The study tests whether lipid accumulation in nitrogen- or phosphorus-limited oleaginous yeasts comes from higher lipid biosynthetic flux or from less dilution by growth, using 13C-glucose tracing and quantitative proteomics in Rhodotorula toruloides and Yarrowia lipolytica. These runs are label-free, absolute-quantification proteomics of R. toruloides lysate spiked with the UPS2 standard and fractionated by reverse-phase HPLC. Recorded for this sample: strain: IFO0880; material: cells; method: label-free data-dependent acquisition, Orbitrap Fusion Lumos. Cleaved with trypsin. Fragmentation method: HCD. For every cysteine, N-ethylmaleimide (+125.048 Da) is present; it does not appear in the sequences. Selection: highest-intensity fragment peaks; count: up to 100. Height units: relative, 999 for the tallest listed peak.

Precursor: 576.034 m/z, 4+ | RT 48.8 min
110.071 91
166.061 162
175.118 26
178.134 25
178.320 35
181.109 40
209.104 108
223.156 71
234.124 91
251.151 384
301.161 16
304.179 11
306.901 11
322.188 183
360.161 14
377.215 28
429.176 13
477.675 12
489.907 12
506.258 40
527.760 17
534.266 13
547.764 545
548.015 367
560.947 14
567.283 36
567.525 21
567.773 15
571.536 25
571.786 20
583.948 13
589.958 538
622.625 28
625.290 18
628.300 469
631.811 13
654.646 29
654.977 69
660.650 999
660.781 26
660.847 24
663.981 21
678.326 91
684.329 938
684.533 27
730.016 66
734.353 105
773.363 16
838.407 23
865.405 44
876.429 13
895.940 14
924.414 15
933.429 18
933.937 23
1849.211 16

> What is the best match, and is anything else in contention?
IHAPDSGRPWYRPFDETTR (firm)

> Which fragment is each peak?
- 110.07: Imm-H
- 175.12: y1
- 181.11: internal HA-CO
- 209.10: internal HA
- 223.16: a2
- 251.15: b2
- 301.16: internal SGR
- 304.18: b3-H2O
- 322.19: b3
- 377.22: y3
- 489.91: y11 3+
- 506.26: y4
- 534.27: b5
- 547.76: y18 4+
- 548.02: y18 4+ iso1
- 560.95: b14 3+
- 571.54: precursor-H2O 4+
- 571.79: precursor-H2O 4+ iso1
- 589.96: y14 3+
- 628.30: y15 3+
- 631.81: b11-H2O 2+
- 660.65: y16 3+
- 678.33: b7
- 684.33: y17 3+
- 730.02: y18 3+
- 734.35: y11 2+
- 865.41: y7
- 933.43: y15-NH3 2+
- 933.94: y15-NH3 2+ iso1